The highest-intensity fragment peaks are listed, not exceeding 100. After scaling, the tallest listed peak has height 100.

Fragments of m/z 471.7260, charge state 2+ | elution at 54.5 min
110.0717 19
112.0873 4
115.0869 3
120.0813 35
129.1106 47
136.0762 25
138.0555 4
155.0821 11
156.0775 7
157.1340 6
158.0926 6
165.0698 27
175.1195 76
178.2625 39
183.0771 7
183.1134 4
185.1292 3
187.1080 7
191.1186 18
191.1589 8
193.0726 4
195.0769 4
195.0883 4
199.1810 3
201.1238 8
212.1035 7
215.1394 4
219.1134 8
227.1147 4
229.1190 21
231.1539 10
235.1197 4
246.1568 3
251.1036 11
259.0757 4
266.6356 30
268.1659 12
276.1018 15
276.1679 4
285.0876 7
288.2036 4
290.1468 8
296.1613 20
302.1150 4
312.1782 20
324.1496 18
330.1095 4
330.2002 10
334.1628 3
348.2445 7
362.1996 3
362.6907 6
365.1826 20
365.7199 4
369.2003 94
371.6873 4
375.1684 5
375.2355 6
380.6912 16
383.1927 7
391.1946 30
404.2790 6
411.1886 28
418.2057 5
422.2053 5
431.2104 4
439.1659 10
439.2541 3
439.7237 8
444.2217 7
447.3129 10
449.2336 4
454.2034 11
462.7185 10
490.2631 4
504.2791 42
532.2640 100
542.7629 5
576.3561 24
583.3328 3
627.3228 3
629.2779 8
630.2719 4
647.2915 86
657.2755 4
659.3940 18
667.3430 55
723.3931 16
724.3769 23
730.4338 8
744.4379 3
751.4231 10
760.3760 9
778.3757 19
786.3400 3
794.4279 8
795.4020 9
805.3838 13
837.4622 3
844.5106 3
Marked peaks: y1 +R at 175.1195, y2 +H at 312.1782, y3 +G at 369.2003, y4 +Y at 532.2640, y4++ at 266.6356, y5 +D at 647.2915, y5++ at 324.1496, y6 +L at 760.3760, y6++ at 380.6912, b2 +(-17.03)-QA at 183.0771, b3 +L at 296.1613, b4 +D at 411.1886, y1-NH3 at 158.0926, y5-H2O at 629.2779, y6-H2O++ at 371.6873, a2 at 155.0821, a3 at 268.1659, a4 at 383.1927, precursor-H2O++ at 462.7185, int AL-CO at 157.1340, int AL at 185.1292, int GH at 195.0883, int LD-CO at 201.1238, int LD at 229.1190, imm. H at 110.0717, imm. R-NH3 at 112.0873, imm. Y at 136.0762
Assignment: (-17.03)-QALDYGHR, probability 99%
PTMs: cyclisation to pyroglutamate on the N-terminus; Elemental formula: C41H59N13O13; Precursor error: +2.0 ppm; Matched intensity: 46%; Protein match: ABC transporter, ATP-binding protein (RHE_CH03927, Q2K3B4); Location: 211-218; Organism: Rhizobium etli

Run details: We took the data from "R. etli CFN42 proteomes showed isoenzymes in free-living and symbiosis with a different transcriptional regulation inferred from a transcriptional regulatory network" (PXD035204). The biological source of the sample is Rhizobium etli CFN 42. Comparative proteomics of Rhizobium etli CFN42 grown free-living for 6 h in ammonium-succinate minimal medium versus bacteroids isolated from Phaseolus vulgaris nodules at 18 days post-inoculation. Protein profiles were used to identify condition-specific isoenzymes and to infer transcriptional regulatory networks for each state. The sample: strain: CFN42; material: free-living cells; setting: free-living culture; time: 6 h growth; medium: minimal medium with ammonium chloride and succinate. The peptides result from digestion with trypsin. Instrument = LTQ; fragmentation = HCD.